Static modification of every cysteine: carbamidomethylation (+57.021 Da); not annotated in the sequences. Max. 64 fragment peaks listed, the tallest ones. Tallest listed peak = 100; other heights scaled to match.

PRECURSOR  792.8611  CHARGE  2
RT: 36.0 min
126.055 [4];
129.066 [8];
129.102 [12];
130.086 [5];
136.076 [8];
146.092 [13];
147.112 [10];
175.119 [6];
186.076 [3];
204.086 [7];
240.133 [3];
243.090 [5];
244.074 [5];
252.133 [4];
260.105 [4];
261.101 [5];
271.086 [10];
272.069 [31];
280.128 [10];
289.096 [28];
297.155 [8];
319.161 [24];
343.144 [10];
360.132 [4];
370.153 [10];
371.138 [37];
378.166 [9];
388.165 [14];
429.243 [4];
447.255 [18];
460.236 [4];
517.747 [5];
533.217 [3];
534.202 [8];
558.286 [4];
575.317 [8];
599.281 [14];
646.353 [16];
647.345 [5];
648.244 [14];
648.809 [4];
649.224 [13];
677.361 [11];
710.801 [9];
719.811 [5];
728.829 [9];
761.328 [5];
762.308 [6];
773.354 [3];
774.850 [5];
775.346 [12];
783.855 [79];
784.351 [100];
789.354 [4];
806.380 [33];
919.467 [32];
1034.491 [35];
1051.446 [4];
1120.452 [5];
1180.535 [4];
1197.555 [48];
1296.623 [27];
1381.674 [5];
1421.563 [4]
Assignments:
y1 +K: 147.112
y3 +GD: 319.161
y4 +K: 447.255
y5 +Q: 575.317
y6 +A: 646.353
y7 +C: 806.380
y8 +L: 919.467
y8 2+: 460.236
y9 +D: 1034.491
y9 2+: 517.747
y10 +Y: 1197.555
y10 2+: 599.281
y11 +V: 1296.623
y11 2+: 648.809
y12 2+ +C: 728.829
b2 +QC: 289.096
b3 +V: 388.165
b12 2+: 719.811
y1-H2O: 129.102
y1-NH3: 130.086
y4-H2O: 429.243
y5-NH3: 558.286
y7-NH3: 789.354
y10-NH3: 1180.535
b2-H2O: 271.086
b2-NH3: 272.069
b3-H2O: 370.153
b3-NH3: 371.138
b4-H2O: 533.217
b4-NH3: 534.202
b5-H2O: 648.244
b5-NH3: 649.224
b6-H2O: 761.328
b6-NH3: 762.308
b9-H2O: 1120.452
b12-H2O 2+: 710.801
a2: 261.101
parent-H2O 2+: 783.855
parent-NH3 2+: 784.351
int CV: 260.105
int CAQ: 360.132
int VYD: 378.166
imm(Y): 136.076
Interpretation: QCVYDLCAQKGDK (confidence 99%)
Molecular formula: C65H105N19O23S2
Precursor mass error: +0.3 ppm
Backbone bonds with an ion: 11 of 12
Protein: IgGFc-binding protein (FCGBP, Q9Y6R7)
Position in protein: 5075-5087
Protein's organism: Homo sapiens
Measured neutral mass: 1583.708 Da
Stretches of unproven order: G11-D12

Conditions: Digest: trypsin.